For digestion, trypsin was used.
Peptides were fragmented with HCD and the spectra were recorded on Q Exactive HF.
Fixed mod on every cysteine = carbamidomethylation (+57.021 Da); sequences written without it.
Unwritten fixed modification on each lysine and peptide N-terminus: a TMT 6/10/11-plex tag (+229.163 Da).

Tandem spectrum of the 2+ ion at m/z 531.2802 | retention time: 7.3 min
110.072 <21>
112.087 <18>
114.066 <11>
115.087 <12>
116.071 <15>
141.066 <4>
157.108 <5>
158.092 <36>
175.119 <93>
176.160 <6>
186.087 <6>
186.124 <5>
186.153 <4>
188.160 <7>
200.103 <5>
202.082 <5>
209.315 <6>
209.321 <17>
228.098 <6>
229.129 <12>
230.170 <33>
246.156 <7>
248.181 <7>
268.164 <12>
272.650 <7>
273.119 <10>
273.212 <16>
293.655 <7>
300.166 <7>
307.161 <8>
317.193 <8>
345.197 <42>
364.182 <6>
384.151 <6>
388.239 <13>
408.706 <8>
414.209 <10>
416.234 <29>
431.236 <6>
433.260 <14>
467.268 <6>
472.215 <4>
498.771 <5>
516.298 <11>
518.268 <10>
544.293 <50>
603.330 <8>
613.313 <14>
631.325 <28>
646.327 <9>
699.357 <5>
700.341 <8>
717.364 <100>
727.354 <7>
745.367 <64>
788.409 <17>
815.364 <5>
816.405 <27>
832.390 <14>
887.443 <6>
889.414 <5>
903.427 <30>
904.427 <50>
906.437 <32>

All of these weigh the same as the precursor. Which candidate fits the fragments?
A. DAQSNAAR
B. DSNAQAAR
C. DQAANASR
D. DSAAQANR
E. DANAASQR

A

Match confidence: 99%
Annotation: 175.119 y1; 246.156 y2; 317.193 y3; 431.236 y4; 518.268 y5; 646.327 y6; 717.364 y7; 345.197 b1; 416.234 b2; 544.293 b3; 631.325 b4; 745.367 b5; 816.405 b6; 887.443 b7; 157.108 y1-H2O; 158.092 y1-NH3; 229.129 y2-NH3; 300.166 y3-NH3; 414.209 y4-NH3; 699.357 y7-H2O; 700.341 y7-NH3; 613.313 b4-H2O; 727.354 b5-H2O; 388.239 a2; 516.298 a3; 603.330 a4; 788.409 a6; 186.087 internal NA; 200.103 internal AQ; 202.082 internal SN; 273.119 internal SNA; 112.087 immonium R-NH3; 230.170 cleaved tag